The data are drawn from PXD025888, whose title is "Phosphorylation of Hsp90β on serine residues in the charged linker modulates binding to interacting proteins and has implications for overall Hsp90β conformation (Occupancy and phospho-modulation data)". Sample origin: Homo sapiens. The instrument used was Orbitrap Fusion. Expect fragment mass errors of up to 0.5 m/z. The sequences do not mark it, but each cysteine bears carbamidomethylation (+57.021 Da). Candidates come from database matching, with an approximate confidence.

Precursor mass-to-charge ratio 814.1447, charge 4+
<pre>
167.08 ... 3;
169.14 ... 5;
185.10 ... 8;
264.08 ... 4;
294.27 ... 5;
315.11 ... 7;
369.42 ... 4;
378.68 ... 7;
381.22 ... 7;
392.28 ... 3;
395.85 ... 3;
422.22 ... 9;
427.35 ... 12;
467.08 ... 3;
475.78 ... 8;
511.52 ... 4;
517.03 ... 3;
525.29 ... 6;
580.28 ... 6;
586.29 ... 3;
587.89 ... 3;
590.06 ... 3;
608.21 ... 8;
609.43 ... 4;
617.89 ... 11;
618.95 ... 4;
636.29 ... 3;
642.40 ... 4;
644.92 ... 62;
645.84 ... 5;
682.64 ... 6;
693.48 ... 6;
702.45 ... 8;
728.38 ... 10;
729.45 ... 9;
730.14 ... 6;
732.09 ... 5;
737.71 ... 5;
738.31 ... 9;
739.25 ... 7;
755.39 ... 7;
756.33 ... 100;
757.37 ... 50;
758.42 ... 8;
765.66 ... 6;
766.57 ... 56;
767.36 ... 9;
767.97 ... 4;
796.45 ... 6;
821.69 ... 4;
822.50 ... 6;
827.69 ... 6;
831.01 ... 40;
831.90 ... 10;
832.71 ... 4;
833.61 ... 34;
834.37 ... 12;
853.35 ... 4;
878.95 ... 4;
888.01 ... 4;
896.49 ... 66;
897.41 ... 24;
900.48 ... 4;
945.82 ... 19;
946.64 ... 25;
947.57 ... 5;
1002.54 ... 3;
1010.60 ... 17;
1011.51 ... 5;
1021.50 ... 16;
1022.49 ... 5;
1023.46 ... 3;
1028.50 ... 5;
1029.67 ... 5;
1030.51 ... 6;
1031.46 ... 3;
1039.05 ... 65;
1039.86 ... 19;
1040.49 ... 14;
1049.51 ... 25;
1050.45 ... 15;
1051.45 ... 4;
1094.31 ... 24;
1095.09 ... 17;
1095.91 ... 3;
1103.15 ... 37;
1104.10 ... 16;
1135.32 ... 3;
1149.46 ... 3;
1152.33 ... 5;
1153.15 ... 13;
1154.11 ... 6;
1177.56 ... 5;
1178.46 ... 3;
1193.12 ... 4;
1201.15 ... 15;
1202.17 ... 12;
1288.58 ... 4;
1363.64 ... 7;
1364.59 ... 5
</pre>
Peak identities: {"185.10": "y(1)", "381.22": "y(3)", "1288.58": "y(12)", "644.92": "y(12)^2+", "766.57": "y(15)^2+", "831.01": "y(16)^2+", "896.49": "y(17)^2+", "945.82": "y(18)^2+", "1010.60": "y(19)^2+", "1039.05": "y(20)^2+", "1103.15": "y(21)^2+", "1201.15": "y(23)^2+", "833.61": "y(24)^3+", "264.08": "b(2)", "392.28": "b(3)", "642.40": "b(5)", "756.33": "b(6)", "427.35": "b(7)^2+", "475.78": "b(8)^2+", "1049.51": "b(9)", "1177.56": "b(10)", "617.89": "b(11)^2+", "1363.64": "b(12)", "1040.49": "b(19)^2+", "167.08": "y(1)-H2O", "1028.50": "y(10)-H2O", "728.38": "a(6)", "1021.50": "a(9)", "738.31": "b(6)-H2O or y(14)^2+", "757.37": "b(6) M+1", "1050.45": "b(9) M+1", "1178.46": "b(10) M+1", "1364.59": "b(12) M+1"}
Possible identities:
1) R[Label:13C(6)15N(4)]PQYSNPPVQGEVMEGADNQGAGEQGR[Label:13C(6)15N(4)]PVR[Label:13C(6)15N(4)] (99%)
PTMs: a heavy SILAC label on R1, a heavy SILAC label on R27 and a heavy SILAC label on R30; Chemical formula: C115[13C]18H211N33[15N]12O47S; Calculated monoisotopic mass: 3252.5473 Da; Intensity explained: 62%; Bonds covered: 17 of 29; Taxon: Homo sapiens